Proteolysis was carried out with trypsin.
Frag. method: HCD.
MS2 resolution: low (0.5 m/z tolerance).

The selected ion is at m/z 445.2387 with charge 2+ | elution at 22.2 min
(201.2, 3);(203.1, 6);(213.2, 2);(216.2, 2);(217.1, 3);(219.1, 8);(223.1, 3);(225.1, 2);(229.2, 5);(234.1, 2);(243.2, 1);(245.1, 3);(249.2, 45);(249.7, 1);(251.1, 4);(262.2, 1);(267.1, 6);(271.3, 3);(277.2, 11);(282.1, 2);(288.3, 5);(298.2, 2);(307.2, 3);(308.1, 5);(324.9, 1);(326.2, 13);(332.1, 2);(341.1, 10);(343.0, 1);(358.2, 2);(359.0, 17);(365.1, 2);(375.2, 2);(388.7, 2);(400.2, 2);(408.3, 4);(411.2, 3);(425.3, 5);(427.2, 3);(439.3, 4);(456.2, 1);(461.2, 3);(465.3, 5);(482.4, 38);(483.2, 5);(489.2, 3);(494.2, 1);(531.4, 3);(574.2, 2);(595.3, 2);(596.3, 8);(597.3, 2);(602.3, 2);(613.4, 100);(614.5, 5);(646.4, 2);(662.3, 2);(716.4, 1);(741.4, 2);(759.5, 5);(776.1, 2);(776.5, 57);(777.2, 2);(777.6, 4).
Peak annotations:
  288.3 y2 +LR
  425.3 y3 +H
  482.4 y4 +G
  613.4 y5 +M
  307.2 y5(2+)
  776.5 y6 +Y
  277.2 b2 +IY
  602.3 b5 +MGH
  271.3 y2-NH3
  759.5 y6-NH3
  249.2 a2
  483.2 y4 iso1
  614.5 y5 iso1
Best match: IYMGHLR - secure, 99%
Mods: none
Chemical formula: C40H64N12O9S
Precursor mass error: -1.3 ppm
Share of listed intensity explained: 62%
Bonds covered: 5 of 6
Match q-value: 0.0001
Precursor neutral mass: 888.463 Da
Order not fixed by the main ion series: L6-R7